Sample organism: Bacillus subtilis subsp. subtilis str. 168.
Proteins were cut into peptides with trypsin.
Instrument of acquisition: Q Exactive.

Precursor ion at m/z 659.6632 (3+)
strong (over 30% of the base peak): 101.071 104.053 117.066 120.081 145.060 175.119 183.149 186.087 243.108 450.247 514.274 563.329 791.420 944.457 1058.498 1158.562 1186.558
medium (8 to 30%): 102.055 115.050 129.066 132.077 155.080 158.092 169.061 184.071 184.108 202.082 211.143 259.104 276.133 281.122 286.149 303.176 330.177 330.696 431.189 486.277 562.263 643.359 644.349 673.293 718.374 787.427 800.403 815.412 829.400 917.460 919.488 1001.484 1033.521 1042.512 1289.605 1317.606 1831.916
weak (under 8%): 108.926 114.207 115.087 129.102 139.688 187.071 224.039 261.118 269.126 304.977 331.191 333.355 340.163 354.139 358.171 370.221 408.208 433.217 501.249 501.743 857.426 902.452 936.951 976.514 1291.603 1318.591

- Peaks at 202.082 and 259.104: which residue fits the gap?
  The residue matching the gap of 57.022 is glycine (G), residue mass 57.021.

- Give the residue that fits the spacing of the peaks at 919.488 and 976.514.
  That is a gap of 57.026, so it matches glycine (G) (residue mass 57.021).

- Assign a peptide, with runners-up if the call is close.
  SGGGVRPGFEGGQMPLFQR
Confidence: 99%
Also possible: none in contention

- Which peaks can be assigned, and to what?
  * 101.07 = immonium Q
* 102.06 = immonium E
* 104.05 = immonium M
* 115.05 = internal-GG
* 117.07 = a2+
* 120.08 = immonium F
* 145.06 = b2+
* 155.08 = internal-PG
* 158.09 = y1-NH3+
* 169.06 = internal-EG-H2O
* 175.12 = y1+
* 183.15 = internal-PL-CO
* 184.07 = b3-H2O+
* 186.09 = internal-GQ
* 187.07 = internal-EG
* 202.08 = b3+
* 211.14 = internal-PL
* 243.11 = internal-GGQ
* 259.10 = b4+
* 276.13 = internal-FQ
* 286.15 = y2-NH3+
* 303.18 = y2+
* 330.18 = a5+
* 330.70 = y5++
* 340.16 = b5-H2O+
* 358.17 = b5+
* 370.22 = internal-GGVR
* 408.21 = b9++
* 431.19 = internal-PGFE
* 433.22 = y3-NH3+
* 450.25 = y3+
* 486.28 = a6+
* 501.25 = b11++
* 514.27 = b6+
* 563.33 = y4+
* 643.36 = y5-NH3+
* 791.42 = y6+
* 815.41 = b9+
* 829.40 = b17-NH3++
* 902.45 = y7-NH3+
* 919.49 = y7+
* 936.95 = y18-NH3++
* 944.46 = b10+
* 976.51 = y8+
* 1001.48 = b11+
* 1033.52 = y9+
* 1058.50 = b12+
* 1158.56 = a13+
* 1186.56 = b13+
* 1289.61 = a14+
* 1291.60 = y11-H2O+
* 1317.61 = b14+

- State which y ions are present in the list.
  y1, y2, y3, y4, y5, y6, y7, y8 and y9.

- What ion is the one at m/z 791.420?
  You are looking at y6+ at m/z 791.420, which corresponds to the last 6 residues (MPLFQR), charge 1+.

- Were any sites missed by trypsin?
  Missed sites: 0.

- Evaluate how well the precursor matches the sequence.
  Theoretical m/z = 659.6635, thus error = -0.5 ppm.